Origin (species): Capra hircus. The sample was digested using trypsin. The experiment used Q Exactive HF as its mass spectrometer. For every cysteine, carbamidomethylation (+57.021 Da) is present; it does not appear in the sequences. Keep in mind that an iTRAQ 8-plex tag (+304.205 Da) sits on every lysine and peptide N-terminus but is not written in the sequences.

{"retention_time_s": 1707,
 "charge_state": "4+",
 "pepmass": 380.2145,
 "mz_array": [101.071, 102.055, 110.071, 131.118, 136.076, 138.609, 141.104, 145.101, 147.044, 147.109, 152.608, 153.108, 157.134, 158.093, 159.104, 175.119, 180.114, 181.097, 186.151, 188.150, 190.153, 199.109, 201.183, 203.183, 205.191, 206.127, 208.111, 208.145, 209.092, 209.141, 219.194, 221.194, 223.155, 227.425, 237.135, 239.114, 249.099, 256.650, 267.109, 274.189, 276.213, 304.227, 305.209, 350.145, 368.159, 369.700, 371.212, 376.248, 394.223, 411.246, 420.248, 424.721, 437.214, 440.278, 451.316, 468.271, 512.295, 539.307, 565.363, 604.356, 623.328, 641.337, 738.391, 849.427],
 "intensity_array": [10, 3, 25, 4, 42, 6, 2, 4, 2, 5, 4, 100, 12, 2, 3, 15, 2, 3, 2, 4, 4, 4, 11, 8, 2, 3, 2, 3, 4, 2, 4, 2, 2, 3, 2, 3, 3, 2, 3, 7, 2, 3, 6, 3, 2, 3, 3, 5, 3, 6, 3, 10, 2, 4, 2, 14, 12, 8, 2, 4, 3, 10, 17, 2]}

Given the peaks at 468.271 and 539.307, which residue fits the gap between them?
Peak-to-peak difference 71.036; matches alanine (A), residue mass 71.037.

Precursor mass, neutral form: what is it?
First m/z − 1.00728, then × 4: 1516.829 Da.

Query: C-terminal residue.
R, that is, arginine.

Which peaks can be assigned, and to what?
175.119: y(1)+ +R, 274.189: y(2)+ +V, 411.246: y(3)+ +H, 206.127: y(3)++, 512.295: y(4)+ +T, 256.650: y(4)++, 641.337: y(5)+ +E, 738.391: y(6)+ +P, 369.700: y(6)++, 468.271: b(1)+ +Y, 539.307: b(2)+ +A, 158.093: y(1)-NH3+, 394.223: y(3)-NH3+, 623.328: y(5)-H2O+, 849.427: y(7)-NH3+, 424.721: y(7)-H2O++, 440.278: a(1)+, 209.141: internal HV-CO, 237.135: internal HV, 239.114: internal TH, 350.145: internal ETH-H2O, 368.159: internal ETH, 101.071: imm Q, 102.055: imm E, 110.071: imm H, 136.076: imm Y

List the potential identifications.
YAIQPETHVR
Match confidence: 99%

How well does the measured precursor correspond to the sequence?
The calculated m/z is 380.2149, so the error is -1.0 ppm.

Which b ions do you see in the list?
b1 and b2.

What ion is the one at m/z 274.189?
m/z 274.189 represents y(2)+, namely the last 2 residues (VR), charge 1+.